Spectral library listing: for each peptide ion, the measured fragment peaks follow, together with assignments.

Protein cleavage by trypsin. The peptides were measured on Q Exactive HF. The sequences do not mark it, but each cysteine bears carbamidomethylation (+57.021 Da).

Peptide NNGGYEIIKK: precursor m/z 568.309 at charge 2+
{"mz": 84.082, "i": 22} "Imm-K-NH3", {"mz": 86.097, "i": 50} "Imm-L/I", {"mz": 87.056, "i": 66} "a1", {"mz": 88.040, "i": 36}, {"mz": 129.102, "i": 77} "y1-H2O",
{"mz": 130.086, "i": 25} "y1-NH3", {"mz": 136.076, "i": 67} "Imm-Y", {"mz": 147.113, "i": 64} "y1", {"mz": 170.057, "i": 13}, {"mz": 184.072, "i": 71},
{"mz": 195.041, "i": 23}, {"mz": 201.099, "i": 24} "a2", {"mz": 207.113, "i": 12}, {"mz": 212.067, "i": 69} "b2-NH3", {"mz": 229.093, "i": 74} "b2",
{"mz": 242.186, "i": 15} "internal IK", {"mz": 252.061, "i": 13}, {"mz": 257.197, "i": 13} "y2-H2O", {"mz": 269.088, "i": 15} "b3-NH3", {"mz": 275.208, "i": 64} "y2",
{"mz": 388.292, "i": 32} "y3", {"mz": 407.156, "i": 12} "internal GGYE", {"mz": 454.268, "i": 20} "y8 2+", {"mz": 493.771, "i": 11}, {"mz": 501.375, "i": 19} "y4",
{"mz": 502.774, "i": 19} "y9-NH3 2+", {"mz": 511.287, "i": 34} "y9 2+", {"mz": 516.280, "i": 30}, {"mz": 520.239, "i": 21}, {"mz": 542.277, "i": 13},
{"mz": 551.283, "i": 32}, {"mz": 559.797, "i": 49} "precursor-NH3 2+", {"mz": 630.419, "i": 31} "y5", {"mz": 733.861, "i": 20}, {"mz": 769.376, "i": 13},
{"mz": 793.478, "i": 21} "y6", {"mz": 850.504, "i": 38} "y7", {"mz": 907.525, "i": 100} "y8", {"mz": 1014.526, "i": 12}, {"mz": 1032.543, "i": 17}
Reliability: 99%

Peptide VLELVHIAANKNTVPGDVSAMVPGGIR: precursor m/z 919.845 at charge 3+
{"mz": 201.122, "i": 5} "internal TV", {"mz": 213.159, "i": 8} "b2", {"mz": 342.202, "i": 9} "b3", {"mz": 455.286, "i": 9} "b4", {"mz": 499.301, "i": 14} "y5",
{"mz": 628.328, "i": 19} "y13 2+", {"mz": 651.879, "i": 5} "b12 2+", {"mz": 691.412, "i": 8} "b6", {"mz": 702.400, "i": 7} "b13 2+", {"mz": 729.408, "i": 9} "y7",
{"mz": 737.938, "i": 9}, {"mz": 742.930, "i": 6} "b14-H2O 2+", {"mz": 743.435, "i": 10} "b14-NH3 2+", {"mz": 748.837, "i": 6}, {"mz": 800.435, "i": 9} "y8",
{"mz": 804.497, "i": 10} "b7", {"mz": 817.381, "i": 5}, {"mz": 838.402, "i": 7}, {"mz": 875.532, "i": 8} "b8", {"mz": 881.386, "i": 8},
{"mz": 887.477, "i": 17} "y9", {"mz": 928.448, "i": 5}, {"mz": 929.460, "i": 6}, {"mz": 930.466, "i": 7}, {"mz": 946.567, "i": 6} "b9",
{"mz": 947.479, "i": 16}, {"mz": 949.506, "i": 8}, {"mz": 951.475, "i": 8}, {"mz": 986.556, "i": 10} "y10", {"mz": 987.530, "i": 6},
{"mz": 994.460, "i": 9}, {"mz": 1060.594, "i": 8}, {"mz": 1065.515, "i": 10}, {"mz": 1102.566, "i": 8} "y22 2+", {"mz": 1158.587, "i": 7} "y12",
{"mz": 1196.549, "i": 6}, {"mz": 1251.595, "i": 8}, {"mz": 1255.647, "i": 100} "y13", {"mz": 1354.712, "i": 6} "y14", {"mz": 1502.878, "i": 10} "b14"
Reliability: 99%

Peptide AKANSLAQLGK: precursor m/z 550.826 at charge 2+
{"mz": 84.045, "i": 2} "Imm-Q-NH3", {"mz": 84.081, "i": 11} "Imm-K-NH3", {"mz": 86.097, "i": 8} "Imm-L/I", {"mz": 101.071, "i": 2} "Imm-Q", {"mz": 129.102, "i": 100} "y1-H2O",
{"mz": 130.087, "i": 4} "y1-NH3", {"mz": 136.076, "i": 8}, {"mz": 147.113, "i": 10} "y1", {"mz": 155.118, "i": 4}, {"mz": 158.092, "i": 7} "internal AN-CO",
{"mz": 175.119, "i": 6}, {"mz": 183.113, "i": 4} "b2-NH3", {"mz": 186.087, "i": 7} "internal AN", {"mz": 186.125, "i": 2} "y2-H2O", {"mz": 200.139, "i": 21} "b2",
{"mz": 204.134, "i": 15} "y2", {"mz": 225.043, "i": 2}, {"mz": 228.134, "i": 8}, {"mz": 239.096, "i": 5}, {"mz": 253.166, "i": 4} "b3-H2O",
{"mz": 271.176, "i": 6} "b3", {"mz": 315.130, "i": 2}, {"mz": 317.217, "i": 8} "y3", {"mz": 386.204, "i": 2} "internal ANSL", {"mz": 436.741, "i": 6},
{"mz": 445.276, "i": 5} "y4", {"mz": 449.258, "i": 2} "b9 2+", {"mz": 515.305, "i": 12} "y10 2+", {"mz": 542.309, "i": 7} "precursor-NH3 2+", {"mz": 542.801, "i": 4},
{"mz": 544.356, "i": 2}, {"mz": 629.397, "i": 6} "y6", {"mz": 673.396, "i": 5}, {"mz": 716.438, "i": 7} "y7", {"mz": 784.435, "i": 2} "b8",
{"mz": 786.480, "i": 5}, {"mz": 830.470, "i": 12} "y8", {"mz": 884.493, "i": 2} "y9-NH3", {"mz": 901.511, "i": 32} "y9", {"mz": 915.520, "i": 4}
Reliability: 99%

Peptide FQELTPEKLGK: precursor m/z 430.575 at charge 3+
{"mz": 98.985, "i": 38}, {"mz": 110.071, "i": 8}, {"mz": 120.081, "i": 100} "Imm-F", {"mz": 129.102, "i": 27} "y1-H2O", {"mz": 130.065, "i": 12},
{"mz": 136.076, "i": 10}, {"mz": 143.118, "i": 7} "internal LG-CO", {"mz": 147.112, "i": 12} "y1", {"mz": 159.113, "i": 7} "y3 2+", {"mz": 165.102, "i": 21},
{"mz": 171.113, "i": 9} "internal LG", {"mz": 175.119, "i": 15}, {"mz": 185.165, "i": 7}, {"mz": 187.144, "i": 6} "internal LT-CO", {"mz": 201.123, "i": 13},
{"mz": 204.134, "i": 6} "y2", {"mz": 208.953, "i": 24}, {"mz": 210.950, "i": 12}, {"mz": 215.139, "i": 12} "internal LT", {"mz": 259.107, "i": 6} "b2-NH3",
{"mz": 276.135, "i": 11} "b2", {"mz": 315.684, "i": 9}, {"mz": 317.219, "i": 13} "y3", {"mz": 327.202, "i": 6} "y6-H2O 2+", {"mz": 336.207, "i": 20} "y6 2+",
{"mz": 344.976, "i": 14}, {"mz": 359.029, "i": 10}, {"mz": 360.028, "i": 31}, {"mz": 361.027, "i": 18}, {"mz": 405.177, "i": 8} "b3",
{"mz": 415.036, "i": 9}, {"mz": 468.280, "i": 7} "internal PEKL", {"mz": 498.790, "i": 6} "y9-H2O 2+", {"mz": 562.818, "i": 7} "y10-H2O 2+", {"mz": 563.316, "i": 7} "y10-NH3 2+",
{"mz": 671.409, "i": 32} "y6", {"mz": 689.414, "i": 10}, {"mz": 728.426, "i": 6}, {"mz": 746.441, "i": 23}, {"mz": 772.455, "i": 7} "y7"
Reliability: 99%

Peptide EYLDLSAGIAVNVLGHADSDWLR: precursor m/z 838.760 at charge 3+
{"mz": 175.119, "i": 44} "y1", {"mz": 197.128, "i": 22}, {"mz": 201.123, "i": 24} "internal LS", {"mz": 229.118, "i": 45} "internal LD", {"mz": 233.164, "i": 22},
{"mz": 242.150, "i": 31} "internal AGI", {"mz": 261.090, "i": 12}, {"mz": 265.118, "i": 94} "a2", {"mz": 293.114, "i": 49} "b2", {"mz": 388.184, "i": 30} "b3-H2O",
{"mz": 457.205, "i": 21}, {"mz": 460.239, "i": 28}, {"mz": 474.280, "i": 40} "y3", {"mz": 503.216, "i": 30} "b4-H2O", {"mz": 521.223, "i": 25} "b4",
{"mz": 535.297, "i": 23}, {"mz": 676.340, "i": 30} "y5", {"mz": 751.370, "i": 35}, {"mz": 776.898, "i": 37} "y14 2+", {"mz": 861.954, "i": 46} "y16 2+",
{"mz": 862.432, "i": 67}, {"mz": 897.472, "i": 41} "y17 2+", {"mz": 914.440, "i": 25}, {"mz": 940.984, "i": 72} "y18 2+", {"mz": 941.973, "i": 23},
{"mz": 997.524, "i": 13} "y19 2+", {"mz": 999.474, "i": 40} "y8", {"mz": 1001.468, "i": 24}, {"mz": 1006.559, "i": 18}, {"mz": 1007.547, "i": 13},
{"mz": 1055.036, "i": 13} "y20 2+", {"mz": 1055.550, "i": 12}, {"mz": 1056.486, "i": 100} "y9", {"mz": 1103.577, "i": 19}, {"mz": 1116.490, "i": 19},
{"mz": 1169.567, "i": 53} "y10", {"mz": 1217.517, "i": 56}, {"mz": 1382.678, "i": 42} "y12", {"mz": 1481.738, "i": 13} "y13", {"mz": 1552.781, "i": 24} "y14"
Reliability: 99%

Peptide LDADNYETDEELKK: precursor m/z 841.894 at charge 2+
{"mz": 129.102, "i": 53} "y1-H2O", {"mz": 147.113, "i": 12} "y1", {"mz": 183.112, "i": 12}, {"mz": 201.124, "i": 12} "a2", {"mz": 204.085, "i": 17},
{"mz": 229.117, "i": 64} "b2", {"mz": 250.119, "i": 12}, {"mz": 275.207, "i": 17} "y2", {"mz": 300.154, "i": 14} "b3", {"mz": 388.288, "i": 14} "y3",
{"mz": 634.802, "i": 14} "y10 2+", {"mz": 646.373, "i": 16} "y5", {"mz": 727.828, "i": 15} "y12 2+", {"mz": 728.341, "i": 15}, {"mz": 761.405, "i": 13} "y6",
{"mz": 785.348, "i": 18} "y13 2+", {"mz": 862.449, "i": 64} "y7", {"mz": 991.493, "i": 100} "y8", {"mz": 1154.561, "i": 66} "y9", {"mz": 1383.621, "i": 14} "y11"
Reliability: 99%